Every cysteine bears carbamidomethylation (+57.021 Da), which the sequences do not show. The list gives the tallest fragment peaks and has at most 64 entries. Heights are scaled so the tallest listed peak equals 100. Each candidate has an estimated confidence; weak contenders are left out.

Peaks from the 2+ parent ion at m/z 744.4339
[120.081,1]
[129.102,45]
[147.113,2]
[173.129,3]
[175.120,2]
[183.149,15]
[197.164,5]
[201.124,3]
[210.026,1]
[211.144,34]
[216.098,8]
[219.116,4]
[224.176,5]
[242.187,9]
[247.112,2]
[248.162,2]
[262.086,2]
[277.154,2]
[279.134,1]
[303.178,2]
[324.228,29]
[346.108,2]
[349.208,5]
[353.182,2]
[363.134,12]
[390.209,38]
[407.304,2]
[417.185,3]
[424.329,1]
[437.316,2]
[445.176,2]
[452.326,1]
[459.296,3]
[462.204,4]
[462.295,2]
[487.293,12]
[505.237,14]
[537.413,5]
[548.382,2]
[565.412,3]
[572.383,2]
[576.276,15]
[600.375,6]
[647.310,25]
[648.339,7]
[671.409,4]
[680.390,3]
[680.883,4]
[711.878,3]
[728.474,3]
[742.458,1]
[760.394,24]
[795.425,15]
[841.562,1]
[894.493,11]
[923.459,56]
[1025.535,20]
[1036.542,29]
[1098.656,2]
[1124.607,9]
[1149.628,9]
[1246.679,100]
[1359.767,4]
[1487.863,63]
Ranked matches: {"KLPLIYLAAN(deam)SGAR": 0.99}
Mods: deamidation on N10
Formula: C68H114N18O19
Calculated mass: 1486.8508 Da
Precursor error: +1.7 ppm
Intensity explained: 75%
Cleavages seen: 12 of 13
Fragment annotation: 175.120 y_1, 303.178 y_3, 390.209 y_4, 505.237 y_5, 576.276 y_6, 647.310 y_7, 760.394 y_8, 923.459 y_9, 1036.542 y_10, 1149.628 y_11, 1246.679 y_12, 1359.767 y_13, 680.390 y_13++, 242.187 b_2, 452.326 b_4, 565.412 b_5, 728.474 b_6, 841.562 b_7, 1098.656 b_10, 224.176 b_2-H2O, 548.382 b_5-NH3, 424.329 a_4, 537.413 a_5, 1487.863 precursor, 183.149 internal-LP-CO, 211.144 internal-LP, 216.098 internal-SGA, 277.154 internal-IY, 324.228 internal-LPL, 437.316 internal-LPLI, 487.293 internal-PLIY, 600.375 internal-PLIYL, 671.409 internal-PLIYLA

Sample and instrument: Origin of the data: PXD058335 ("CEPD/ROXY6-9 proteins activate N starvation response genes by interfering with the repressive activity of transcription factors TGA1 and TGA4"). The biological material was derived from Arabidopsis thaliana. The sample: strain: Col-0; material: root; treatment: biotin 150 µM, 1 h; extract: streptavidin pull-down of biotinylated proteins. Proteolysis was carried out with trypsin. Instrument | Q Exactive HF. Fragments with a clear isotope pattern were recalculated as singly charged ions.